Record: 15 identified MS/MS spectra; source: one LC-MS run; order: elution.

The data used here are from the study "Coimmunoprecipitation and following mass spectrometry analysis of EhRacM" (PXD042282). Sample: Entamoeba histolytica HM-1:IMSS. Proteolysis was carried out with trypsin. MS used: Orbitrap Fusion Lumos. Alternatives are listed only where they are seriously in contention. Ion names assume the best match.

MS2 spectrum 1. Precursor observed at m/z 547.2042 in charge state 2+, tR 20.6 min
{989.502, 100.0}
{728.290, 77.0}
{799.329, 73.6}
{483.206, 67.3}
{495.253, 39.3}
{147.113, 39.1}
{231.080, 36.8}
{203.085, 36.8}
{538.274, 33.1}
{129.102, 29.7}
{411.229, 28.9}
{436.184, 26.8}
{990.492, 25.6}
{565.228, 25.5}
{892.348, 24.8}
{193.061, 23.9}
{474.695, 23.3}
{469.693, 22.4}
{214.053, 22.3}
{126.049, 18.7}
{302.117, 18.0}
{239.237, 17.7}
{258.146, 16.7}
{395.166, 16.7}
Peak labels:
y1-H2O: 129.102
y1: 147.113
b2-CH4SO: 231.080
y2-H2O: 258.146
b3-CH4SO: 302.117
y3: 436.184
y4: 565.228
y5: 728.290
y6: 799.329
Candidate peptides: {"M[+15.9949]M[+15.9949]AYEC[+57.0215]EK": "99%"}
Mass error: +1.1 ppm
Explained intensity: 41%
Cleavages seen: 5 of 7
Neutral mass: 1092.394 Da

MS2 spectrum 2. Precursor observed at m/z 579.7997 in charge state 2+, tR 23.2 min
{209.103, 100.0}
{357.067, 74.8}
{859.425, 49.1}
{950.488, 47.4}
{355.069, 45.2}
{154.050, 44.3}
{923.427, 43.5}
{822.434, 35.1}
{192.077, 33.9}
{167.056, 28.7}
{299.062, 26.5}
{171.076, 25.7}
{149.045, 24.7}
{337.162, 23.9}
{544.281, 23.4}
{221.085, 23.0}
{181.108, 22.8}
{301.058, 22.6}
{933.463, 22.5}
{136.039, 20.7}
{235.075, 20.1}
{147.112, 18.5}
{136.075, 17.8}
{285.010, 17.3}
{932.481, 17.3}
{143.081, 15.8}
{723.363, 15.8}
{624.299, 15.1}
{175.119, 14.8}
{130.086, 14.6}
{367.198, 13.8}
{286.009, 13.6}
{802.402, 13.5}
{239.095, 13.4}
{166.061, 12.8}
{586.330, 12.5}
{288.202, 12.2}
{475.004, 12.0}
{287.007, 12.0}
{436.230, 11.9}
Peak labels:
y1-NH3: 130.086
imm Y: 136.075
y1: 147.112
a2: 181.108
b2: 209.103
b3: 337.162
y3: 367.198
b4: 436.230
y9^2: 544.281
y5: 624.299
y6: 723.363
y7: 822.434
y8-H2O: 932.481
y8-NH3: 933.463
y8: 950.488
Candidate peptides: {"AHQVVQEGYK": "99%"}
Mass error: +1.7 ppm
Explained intensity: 39%
Cleavages seen: 7 of 9
Neutral mass: 1157.585 Da

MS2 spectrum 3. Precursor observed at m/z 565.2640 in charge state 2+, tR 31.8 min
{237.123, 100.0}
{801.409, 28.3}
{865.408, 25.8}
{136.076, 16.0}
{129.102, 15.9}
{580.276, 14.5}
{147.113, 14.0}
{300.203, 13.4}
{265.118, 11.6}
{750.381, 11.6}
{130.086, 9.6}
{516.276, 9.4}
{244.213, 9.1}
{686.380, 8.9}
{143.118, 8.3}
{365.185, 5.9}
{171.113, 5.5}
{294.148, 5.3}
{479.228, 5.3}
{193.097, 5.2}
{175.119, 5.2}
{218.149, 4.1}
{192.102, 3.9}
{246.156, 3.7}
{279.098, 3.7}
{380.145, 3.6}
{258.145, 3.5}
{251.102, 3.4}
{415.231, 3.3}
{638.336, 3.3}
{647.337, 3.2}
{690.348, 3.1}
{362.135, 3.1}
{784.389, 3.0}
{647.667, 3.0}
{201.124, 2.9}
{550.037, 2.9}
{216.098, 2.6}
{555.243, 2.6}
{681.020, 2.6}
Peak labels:
y1-H2O: 129.102
y1-NH3: 130.086
imm Y: 136.076
int(GI-CO): 143.118
y1: 147.113
int(GI): 171.113
int(TN): 216.098
a2: 237.123
int(YD-CO): 251.102
b2: 265.118
int(YD): 279.098
y2: 294.148
b3-H2O: 362.135
y3: 365.185
b3: 380.145
y4-CH4SO: 415.231
y4: 479.228
y5-CH4SO: 516.276
y5: 580.276
y7-CH4SO: 686.380
y7: 750.381
y8-CH4SO: 801.409
y8: 865.408
Candidate peptides: {"TYDGITNAM[+15.9949]K": "99%"}
Mass error: +1.2 ppm
Explained intensity: 81%
Cleavages seen: 7 of 9
Neutral mass: 1128.513 Da

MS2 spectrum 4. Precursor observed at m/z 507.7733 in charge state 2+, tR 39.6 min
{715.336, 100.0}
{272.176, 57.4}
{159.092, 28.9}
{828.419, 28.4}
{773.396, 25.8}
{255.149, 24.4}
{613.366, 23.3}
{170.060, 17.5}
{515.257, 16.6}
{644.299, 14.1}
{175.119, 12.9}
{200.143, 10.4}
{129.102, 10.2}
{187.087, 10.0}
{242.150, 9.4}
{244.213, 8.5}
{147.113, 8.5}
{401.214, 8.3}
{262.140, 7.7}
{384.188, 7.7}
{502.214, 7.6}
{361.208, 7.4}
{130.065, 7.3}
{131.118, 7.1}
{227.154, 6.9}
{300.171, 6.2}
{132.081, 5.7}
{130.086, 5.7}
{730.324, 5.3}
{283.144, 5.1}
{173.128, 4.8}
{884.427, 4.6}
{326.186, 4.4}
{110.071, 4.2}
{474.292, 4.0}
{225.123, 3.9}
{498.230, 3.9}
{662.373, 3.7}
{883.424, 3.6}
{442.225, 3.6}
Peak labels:
y1: 175.119
b2-NH3: 225.123
b2: 242.150
y7-H2O^2: 442.225
y5: 613.366
y6: 773.396
y7-NH3: 884.427
Candidate peptides: {"IQC[+57.0215]PIVER": "90%"}
Mass error: -0.7 ppm
Explained intensity: 16%
Cleavages seen: 3 of 7
Neutral mass: 1013.532 Da
Looks chimeric with: KEEDLDESTIVDK/3 at m/z 507.58, with y1 147.113, y2 262.140, y3 361.208, y4 474.292, b4 502.214, y6 662.373, b6 730.324

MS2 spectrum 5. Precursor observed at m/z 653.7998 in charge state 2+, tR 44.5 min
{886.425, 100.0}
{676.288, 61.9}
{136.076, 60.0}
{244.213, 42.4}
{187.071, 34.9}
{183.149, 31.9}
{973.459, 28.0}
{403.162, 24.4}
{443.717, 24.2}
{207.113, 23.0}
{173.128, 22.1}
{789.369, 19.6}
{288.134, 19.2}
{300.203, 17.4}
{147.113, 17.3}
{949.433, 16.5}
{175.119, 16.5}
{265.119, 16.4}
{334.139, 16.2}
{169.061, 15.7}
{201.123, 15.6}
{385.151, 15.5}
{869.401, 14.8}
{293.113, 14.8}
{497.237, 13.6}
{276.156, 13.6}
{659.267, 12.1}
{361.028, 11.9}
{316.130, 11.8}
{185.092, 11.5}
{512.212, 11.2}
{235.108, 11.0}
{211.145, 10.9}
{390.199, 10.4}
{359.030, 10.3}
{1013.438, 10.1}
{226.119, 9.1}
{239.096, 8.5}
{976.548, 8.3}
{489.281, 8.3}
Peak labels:
b2-H2O: 169.061
int(PI-CO): 183.149
int(SP): 185.092
b2: 187.071
int(FS-CO): 207.113
int(PI): 211.145
int(FS): 235.108
y2: 276.156
b3-H2O: 316.130
b3: 334.139
y3: 390.199
b4-H2O: 403.162
y8^2: 443.717
int(PIGND): 497.237
y6-NH3: 659.267
y6: 676.288
y7: 789.369
y8-NH3: 869.401
y8: 886.425
y9: 973.459
b10-H2O: 1013.438
Candidate peptides: {"EGFSPIGNDNKE": "99%"}
Mass error: +1.0 ppm
Explained intensity: 59%
Cleavages seen: 7 of 11
Neutral mass: 1305.585 Da

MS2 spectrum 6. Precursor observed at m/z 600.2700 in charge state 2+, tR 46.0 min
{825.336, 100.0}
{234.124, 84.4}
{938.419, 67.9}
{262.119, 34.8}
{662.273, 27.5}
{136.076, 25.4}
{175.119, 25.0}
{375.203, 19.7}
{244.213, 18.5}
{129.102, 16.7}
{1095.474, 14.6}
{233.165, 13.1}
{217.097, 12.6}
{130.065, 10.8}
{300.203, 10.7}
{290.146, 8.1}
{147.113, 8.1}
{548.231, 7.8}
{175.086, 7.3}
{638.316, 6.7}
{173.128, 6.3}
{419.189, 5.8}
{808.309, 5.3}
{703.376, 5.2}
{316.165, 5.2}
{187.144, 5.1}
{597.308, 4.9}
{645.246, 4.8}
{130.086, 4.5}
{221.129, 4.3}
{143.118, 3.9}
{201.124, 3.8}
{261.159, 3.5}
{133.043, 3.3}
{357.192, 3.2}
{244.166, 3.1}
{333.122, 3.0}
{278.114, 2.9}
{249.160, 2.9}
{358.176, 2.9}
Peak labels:
imm Y: 136.076
y1: 175.119
int(FI-CO): 233.165
a2: 234.124
int(FI): 261.159
b2: 262.119
int(YN): 278.114
y2: 290.146
b3-H2O: 357.192
b3-NH3: 358.176
b3: 375.203
y3: 419.189
y4: 548.231
y5-NH3: 645.246
y5: 662.273
y6-NH3: 808.309
y6: 825.336
y7: 938.419
Candidate peptides: {"NFIYNEEDR": "99%"}
Mass error: -0.0 ppm
Explained intensity: 73%
Cleavages seen: 7 of 8
Neutral mass: 1198.525 Da

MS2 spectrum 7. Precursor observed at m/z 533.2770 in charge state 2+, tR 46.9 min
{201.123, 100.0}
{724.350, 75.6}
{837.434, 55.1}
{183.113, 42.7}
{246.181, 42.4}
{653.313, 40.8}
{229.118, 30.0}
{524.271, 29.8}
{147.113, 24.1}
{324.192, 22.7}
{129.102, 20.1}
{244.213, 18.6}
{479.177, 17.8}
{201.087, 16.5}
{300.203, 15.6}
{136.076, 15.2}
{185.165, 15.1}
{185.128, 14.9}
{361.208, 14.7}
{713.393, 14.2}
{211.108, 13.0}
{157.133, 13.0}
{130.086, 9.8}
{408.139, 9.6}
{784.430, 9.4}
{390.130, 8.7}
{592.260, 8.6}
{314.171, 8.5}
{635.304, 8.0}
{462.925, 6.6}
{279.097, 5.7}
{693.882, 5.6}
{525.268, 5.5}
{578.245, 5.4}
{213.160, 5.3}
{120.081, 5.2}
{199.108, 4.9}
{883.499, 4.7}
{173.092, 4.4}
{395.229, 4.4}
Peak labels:
y1-H2O: 129.102
y1-NH3: 130.086
imm Y: 136.076
y1: 147.113
int(LA-CO): 157.133
int(AE-CO): 173.092
int(LA): 185.128
int(VL-CO): 185.165
int(AE): 201.087
a2: 201.123
b2-H2O: 211.108
int(VL): 213.160
b2: 229.118
y2: 246.181
int(YD): 279.097
int(LAE): 314.171
b3-H2O: 324.192
y3: 361.208
int(EYD-H2O): 390.130
b4-H2O: 395.229
int(EYD): 408.139
int(AEYD): 479.177
y4: 524.271
y5-H2O: 635.304
y5: 653.313
y6: 724.350
y7: 837.434
Candidate peptides: {"EVLAEYDVK": "99%"}
Mass error: +0.4 ppm
Explained intensity: 81%
Cleavages seen: 7 of 8
Neutral mass: 1064.539 Da

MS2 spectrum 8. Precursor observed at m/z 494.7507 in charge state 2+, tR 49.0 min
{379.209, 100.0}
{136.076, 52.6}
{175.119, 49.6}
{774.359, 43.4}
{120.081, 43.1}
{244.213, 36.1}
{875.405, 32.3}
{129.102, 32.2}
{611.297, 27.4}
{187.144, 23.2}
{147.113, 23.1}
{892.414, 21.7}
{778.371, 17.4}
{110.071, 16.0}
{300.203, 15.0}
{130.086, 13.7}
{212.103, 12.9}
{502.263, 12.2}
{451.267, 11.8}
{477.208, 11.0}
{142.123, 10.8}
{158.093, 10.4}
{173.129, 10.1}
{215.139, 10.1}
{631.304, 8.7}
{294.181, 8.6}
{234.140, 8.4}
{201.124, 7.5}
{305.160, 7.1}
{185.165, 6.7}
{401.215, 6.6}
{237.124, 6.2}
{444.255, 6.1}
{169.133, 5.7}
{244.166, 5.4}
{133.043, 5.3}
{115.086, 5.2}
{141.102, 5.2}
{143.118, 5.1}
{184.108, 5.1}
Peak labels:
imm C(cam): 133.043
imm Y: 136.076
y1-NH3: 158.093
y1: 175.119
a2: 187.144
b2: 215.139
y3: 451.267
y4: 611.297
y5: 774.359
y6: 875.405
Candidate peptides: {"LTYC[+57.0215]YIR": "99%"}
Mass error: +2.1 ppm
Explained intensity: 36%
Cleavages seen: 5 of 6
Neutral mass: 987.487 Da

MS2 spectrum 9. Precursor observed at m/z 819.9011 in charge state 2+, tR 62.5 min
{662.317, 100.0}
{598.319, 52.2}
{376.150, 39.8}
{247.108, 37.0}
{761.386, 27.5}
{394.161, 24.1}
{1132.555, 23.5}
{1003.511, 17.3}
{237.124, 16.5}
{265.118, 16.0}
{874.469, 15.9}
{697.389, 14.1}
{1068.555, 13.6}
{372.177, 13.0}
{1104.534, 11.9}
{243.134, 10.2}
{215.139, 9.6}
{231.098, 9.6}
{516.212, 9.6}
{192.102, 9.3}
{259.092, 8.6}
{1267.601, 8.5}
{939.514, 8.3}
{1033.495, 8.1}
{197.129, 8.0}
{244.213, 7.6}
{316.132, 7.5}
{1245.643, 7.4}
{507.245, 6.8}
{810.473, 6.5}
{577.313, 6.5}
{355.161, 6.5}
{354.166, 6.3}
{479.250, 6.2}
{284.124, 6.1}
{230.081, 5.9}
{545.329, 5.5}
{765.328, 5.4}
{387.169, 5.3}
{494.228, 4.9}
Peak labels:
int(VP): 197.129
int(EI-CO): 215.139
int(TE): 231.098
a2: 237.124
int(EI): 243.134
b2-H2O: 247.108
int(EE): 259.092
b2: 265.118
int(PAM[+15.9949]): 316.132
int(EIE-H2O): 354.166
int(EIE): 372.177
b3-H2O: 376.150
int(PAM[+15.9949]A): 387.169
b3: 394.161
a4: 479.250
y4: 494.228
b4: 507.245
int(PAM[+15.9949]AE): 516.212
y6-CH4SO: 598.319
y6: 662.317
y7-CH4SO: 697.389
y7: 761.386
b6: 765.328
y8-CH4SO: 810.473
y8: 874.469
y9-CH4SO: 939.514
y9: 1003.511
y10-CH4SO: 1068.555
y10: 1132.555
y11: 1245.643
Candidate peptides: {"YTEIEELVPAM[+15.9949]AEK": "99%"}
Mass error: +1.1 ppm
Explained intensity: 87%
Cleavages seen: 8 of 13
Neutral mass: 1637.788 Da

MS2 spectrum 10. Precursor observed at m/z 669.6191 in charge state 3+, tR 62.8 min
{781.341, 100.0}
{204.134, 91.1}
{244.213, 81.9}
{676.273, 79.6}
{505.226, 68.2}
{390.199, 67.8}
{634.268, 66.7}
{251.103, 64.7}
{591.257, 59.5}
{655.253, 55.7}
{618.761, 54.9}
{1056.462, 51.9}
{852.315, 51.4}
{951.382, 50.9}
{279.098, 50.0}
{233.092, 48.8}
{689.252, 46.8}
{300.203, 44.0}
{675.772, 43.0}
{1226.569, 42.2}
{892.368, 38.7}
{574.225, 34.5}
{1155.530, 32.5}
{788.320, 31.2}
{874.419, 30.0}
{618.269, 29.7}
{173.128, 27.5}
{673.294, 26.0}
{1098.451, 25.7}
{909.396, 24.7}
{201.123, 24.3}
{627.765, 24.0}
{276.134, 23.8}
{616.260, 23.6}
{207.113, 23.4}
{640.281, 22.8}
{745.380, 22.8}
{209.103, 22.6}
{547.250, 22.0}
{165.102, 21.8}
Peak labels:
y2: 204.134
int(HA): 209.103
a2: 251.103
int(FQ): 276.134
b2: 279.098
y4: 390.199
y5: 505.226
y6-H2O: 616.260
y6: 634.268
y7: 781.341
b7: 852.315
y8-NH3: 892.368
y8: 909.396
b8: 951.382
y9: 1056.462
b9: 1098.451
y10: 1155.530
y11: 1226.569
Candidate peptides: {"YDDSYHAVFQFEDGEGK": "99%"}
Mass error: +1.2 ppm
Explained intensity: 51%
Cleavages seen: 10 of 16
Neutral mass: 2005.835 Da

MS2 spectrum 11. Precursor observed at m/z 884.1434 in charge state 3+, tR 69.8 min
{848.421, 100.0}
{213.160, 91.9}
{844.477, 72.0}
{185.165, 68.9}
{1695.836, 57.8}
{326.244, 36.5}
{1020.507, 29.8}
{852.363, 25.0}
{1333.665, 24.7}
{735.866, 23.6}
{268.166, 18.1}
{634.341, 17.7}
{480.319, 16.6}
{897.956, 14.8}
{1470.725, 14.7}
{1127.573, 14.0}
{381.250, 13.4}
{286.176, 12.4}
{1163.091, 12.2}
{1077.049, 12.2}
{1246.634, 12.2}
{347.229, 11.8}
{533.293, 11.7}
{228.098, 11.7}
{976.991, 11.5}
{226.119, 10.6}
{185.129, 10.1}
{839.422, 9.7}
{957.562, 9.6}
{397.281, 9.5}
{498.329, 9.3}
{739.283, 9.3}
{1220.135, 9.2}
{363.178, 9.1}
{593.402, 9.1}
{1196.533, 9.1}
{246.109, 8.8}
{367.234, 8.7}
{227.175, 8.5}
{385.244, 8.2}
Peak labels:
int(LA): 185.129
a2: 185.165
b2: 213.160
int(PQ): 226.119
int(LL): 227.175
int(SSA-H2O): 228.098
int(SSA): 246.109
int(AVP): 268.166
int(LAT): 286.176
b3: 326.244
y3: 347.229
int(PQH): 363.178
b4: 397.281
b5-H2O: 480.319
b5: 498.329
y5: 533.293
b6-H2O: 593.402
y6: 634.341
y13^2: 735.866
int(PQHSC[+57.0215]E): 739.283
y15-H2O^2: 839.422
y8: 844.477
y15^2: 848.421
y16^2: 897.956
y9: 957.562
y18^2: 976.991
y19^2: 1020.507
y20^2: 1077.049
y21^2: 1127.573
y22^2: 1163.091
y11: 1246.634
y12: 1333.665
y13: 1470.725
y15: 1695.836
Candidate peptides: {"VLLATLSSAVPQHSC[+57.0215]EIPITGETVK": "99%"}
Mass error: +1.4 ppm
Explained intensity: 92%
Cleavages seen: 16 of 24
Neutral mass: 2649.408 Da

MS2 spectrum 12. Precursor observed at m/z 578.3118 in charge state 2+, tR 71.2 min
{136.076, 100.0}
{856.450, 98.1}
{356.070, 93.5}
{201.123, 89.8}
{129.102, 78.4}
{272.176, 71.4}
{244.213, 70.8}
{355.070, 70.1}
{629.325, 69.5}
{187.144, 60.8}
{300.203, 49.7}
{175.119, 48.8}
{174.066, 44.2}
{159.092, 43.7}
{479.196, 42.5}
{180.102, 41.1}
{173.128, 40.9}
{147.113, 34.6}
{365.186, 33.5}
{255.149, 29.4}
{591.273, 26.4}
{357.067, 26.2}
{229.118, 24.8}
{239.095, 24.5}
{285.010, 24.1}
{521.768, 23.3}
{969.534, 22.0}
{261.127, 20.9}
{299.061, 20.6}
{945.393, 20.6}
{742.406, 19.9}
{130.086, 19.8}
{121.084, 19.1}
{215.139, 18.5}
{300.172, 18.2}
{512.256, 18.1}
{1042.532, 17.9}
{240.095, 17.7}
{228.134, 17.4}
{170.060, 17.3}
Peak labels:
imm W: 159.092
y1: 175.119
a2: 272.176
b2: 300.172
y5: 629.325
y6: 742.406
y7: 856.450
y8: 969.534
Candidate peptides: {"WINLPELDR": "99%"}
Mass error: +0.6 ppm
Explained intensity: 24%
Cleavages seen: 5 of 8
Neutral mass: 1154.609 Da

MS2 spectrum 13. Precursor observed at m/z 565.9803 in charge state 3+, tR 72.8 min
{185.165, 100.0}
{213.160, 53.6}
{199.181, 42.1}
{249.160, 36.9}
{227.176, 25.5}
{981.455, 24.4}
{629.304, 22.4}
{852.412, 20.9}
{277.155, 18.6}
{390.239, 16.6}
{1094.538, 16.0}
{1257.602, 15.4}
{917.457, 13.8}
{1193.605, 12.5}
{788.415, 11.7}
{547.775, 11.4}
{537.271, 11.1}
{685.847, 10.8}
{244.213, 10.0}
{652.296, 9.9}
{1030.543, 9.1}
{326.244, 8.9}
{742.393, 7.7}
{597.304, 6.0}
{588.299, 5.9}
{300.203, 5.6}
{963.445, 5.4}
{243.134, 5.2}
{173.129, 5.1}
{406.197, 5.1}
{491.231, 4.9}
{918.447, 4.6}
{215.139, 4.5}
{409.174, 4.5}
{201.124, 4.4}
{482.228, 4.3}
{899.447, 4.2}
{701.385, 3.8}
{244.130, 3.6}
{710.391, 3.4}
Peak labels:
int(SI-CO): 173.129
a2: 185.165
int(LI-CO): 199.181
int(SI): 201.124
b2: 213.160
int(LE-CO): 215.139
int(LI): 227.176
int(LE): 243.134
y2-H2O: 244.130
int(IY-CO): 249.160
int(IY): 277.155
b3: 326.244
int(LIY): 390.239
int(YLE): 406.197
y3: 409.174
y8-H2O^2: 482.228
y8^2: 491.231
y4: 537.271
y9^2: 547.775
y5-CH4SO: 588.299
y10-CH4SO^2: 597.304
y10^2: 629.304
y5: 652.296
y11^2: 685.847
y6-CH4SO: 701.385
y12-CH4SO^2: 710.391
y12^2: 742.393
y7-CH4SO: 788.415
y7: 852.412
y8-CH4SO: 917.457
y8-H2O: 963.445
y8: 981.455
y9-CH4SO: 1030.543
y9: 1094.538
y10-CH4SO: 1193.605
y10: 1257.602
Candidate peptides: {"LVLIYLESIDKM[+15.9949]DK": "99%"}
Mass error: +1.5 ppm
Explained intensity: 96%
Cleavages seen: 9 of 13
Neutral mass: 1694.919 Da

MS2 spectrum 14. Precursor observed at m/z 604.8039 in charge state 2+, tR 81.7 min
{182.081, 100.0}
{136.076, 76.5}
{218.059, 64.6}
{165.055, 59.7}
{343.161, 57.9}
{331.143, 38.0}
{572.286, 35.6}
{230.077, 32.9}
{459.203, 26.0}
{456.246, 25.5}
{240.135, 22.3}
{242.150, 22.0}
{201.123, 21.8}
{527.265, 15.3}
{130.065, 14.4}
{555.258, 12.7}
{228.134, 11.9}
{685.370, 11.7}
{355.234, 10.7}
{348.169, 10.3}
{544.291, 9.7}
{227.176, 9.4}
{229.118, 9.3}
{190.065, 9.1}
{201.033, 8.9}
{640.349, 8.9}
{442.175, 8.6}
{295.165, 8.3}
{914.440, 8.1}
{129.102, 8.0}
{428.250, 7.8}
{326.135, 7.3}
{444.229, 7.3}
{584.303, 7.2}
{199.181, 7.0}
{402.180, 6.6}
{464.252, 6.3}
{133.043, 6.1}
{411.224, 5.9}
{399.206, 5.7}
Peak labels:
imm C(cam): 133.043
imm Y: 136.076
y1: 182.081
a2: 190.065
int(IL-CO): 199.181
int(DI-CO): 201.123
b2: 218.059
int(IL): 227.176
int(LN): 228.134
int(DI): 229.118
int(ND): 230.077
int(LQ): 242.150
y2: 295.165
b3: 331.143
int(LND): 343.161
int(LQI): 355.234
int(C[+57.0215]LQ): 402.180
b4-NH3: 442.175
int(ILND): 456.246
b4: 459.203
a5: 544.291
b5-NH3: 555.258
b5: 572.286
b6: 685.370
b8: 914.440
Candidate peptides: {"GC[+57.0215]LQILNDIY": "99%"}
Mass error: +2.1 ppm
Explained intensity: 76%
Cleavages seen: 7 of 9
Neutral mass: 1207.593 Da

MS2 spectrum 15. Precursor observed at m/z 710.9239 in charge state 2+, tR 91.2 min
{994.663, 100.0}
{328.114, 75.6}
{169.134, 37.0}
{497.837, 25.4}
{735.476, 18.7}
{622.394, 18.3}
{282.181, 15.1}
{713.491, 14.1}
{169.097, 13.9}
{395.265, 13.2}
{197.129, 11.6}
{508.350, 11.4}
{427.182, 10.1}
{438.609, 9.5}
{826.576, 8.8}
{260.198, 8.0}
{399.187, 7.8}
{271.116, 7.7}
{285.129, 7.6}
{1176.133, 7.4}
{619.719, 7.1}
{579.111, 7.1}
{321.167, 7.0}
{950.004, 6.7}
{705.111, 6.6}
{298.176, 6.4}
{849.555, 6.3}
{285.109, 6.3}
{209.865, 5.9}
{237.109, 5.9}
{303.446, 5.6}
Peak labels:
int(PA): 169.097
int(PV-CO): 169.134
int(PV): 197.129
y2: 260.198
int(PAI): 282.181
b3: 328.114
int(PAII): 395.265
a4: 399.187
b4: 427.182
y9^2: 497.837
int(PAIII): 508.350
int(PAIIIN): 622.394
y6: 713.491
y7: 826.576
y9: 994.663
Candidate peptides: {"DDPVPAIIINILK": "90%"}
Mass error: -0.3 ppm
Explained intensity: 75%
Cleavages seen: 5 of 12
Neutral mass: 1419.833 Da